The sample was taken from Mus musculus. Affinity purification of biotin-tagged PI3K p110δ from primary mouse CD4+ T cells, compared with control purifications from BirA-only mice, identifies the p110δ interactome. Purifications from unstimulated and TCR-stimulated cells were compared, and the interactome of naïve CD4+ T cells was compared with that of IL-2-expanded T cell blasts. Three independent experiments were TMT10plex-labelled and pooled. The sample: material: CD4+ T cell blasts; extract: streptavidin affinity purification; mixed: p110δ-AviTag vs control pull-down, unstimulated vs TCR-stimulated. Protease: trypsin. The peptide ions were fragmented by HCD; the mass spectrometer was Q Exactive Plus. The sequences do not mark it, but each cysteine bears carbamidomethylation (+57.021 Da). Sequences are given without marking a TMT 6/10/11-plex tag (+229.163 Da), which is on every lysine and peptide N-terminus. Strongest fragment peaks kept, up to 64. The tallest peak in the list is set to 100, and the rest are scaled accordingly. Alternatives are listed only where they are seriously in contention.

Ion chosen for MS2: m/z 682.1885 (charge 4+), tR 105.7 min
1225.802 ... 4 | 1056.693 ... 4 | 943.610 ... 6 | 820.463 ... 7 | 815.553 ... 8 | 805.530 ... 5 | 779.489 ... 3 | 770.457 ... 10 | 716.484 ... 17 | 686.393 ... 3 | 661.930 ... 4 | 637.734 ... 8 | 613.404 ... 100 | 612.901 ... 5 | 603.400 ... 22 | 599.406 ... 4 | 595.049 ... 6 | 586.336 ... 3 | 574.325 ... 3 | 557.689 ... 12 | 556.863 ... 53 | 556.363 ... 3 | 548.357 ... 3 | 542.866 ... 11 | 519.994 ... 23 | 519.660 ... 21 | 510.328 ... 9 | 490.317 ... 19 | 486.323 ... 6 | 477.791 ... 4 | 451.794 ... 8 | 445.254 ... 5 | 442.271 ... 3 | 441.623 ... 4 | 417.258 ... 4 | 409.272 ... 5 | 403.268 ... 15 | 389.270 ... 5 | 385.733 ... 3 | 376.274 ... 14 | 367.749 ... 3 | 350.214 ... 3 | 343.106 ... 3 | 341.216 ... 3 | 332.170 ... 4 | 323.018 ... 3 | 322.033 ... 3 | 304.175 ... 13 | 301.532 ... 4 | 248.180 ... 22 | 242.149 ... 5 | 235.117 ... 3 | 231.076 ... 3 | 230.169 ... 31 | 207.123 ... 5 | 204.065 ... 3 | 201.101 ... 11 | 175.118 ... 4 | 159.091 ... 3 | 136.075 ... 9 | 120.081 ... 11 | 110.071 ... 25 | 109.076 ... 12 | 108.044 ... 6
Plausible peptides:
- FKAPPILPPHLLQVILNK (almost certain, 99%)
PTMs: only the fixed ones; Calculated mass: 2724.7391 Da; Error: -5.2 ppm; Explained intensity: 68%; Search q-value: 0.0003; Organism: Mus musculus; Neutral mass: 2724.725 Da; Stretches of unproven order: F1-K2, P5-I6, P9-H10
Assignments: b7^2 at 613.404, b6^2 at 556.863, intact tag at 230.169, immonium H at 110.071, b10^3 13C at 519.994, y3 at 603.400, b10^3 at 519.660, y2 at 490.317, y4 at 716.484, b3^2 at 403.268, y1 at 376.274, immonium F at 120.081, y5 at 815.553, b13^3 at 637.734, b4^2 at 451.794, y6 at 943.610, b12^3 at 595.049, b3 at 805.530, int. PH-CO at 207.123, int. LPPH at 445.254, int. LQ at 242.149, y7 at 1056.693, int. PPH at 332.170, b8^2 at 661.930, b7 at 1225.802, int. PH at 235.117, b2^2 at 367.749, int. LQV at 341.216, int. PPHLLQ at 686.393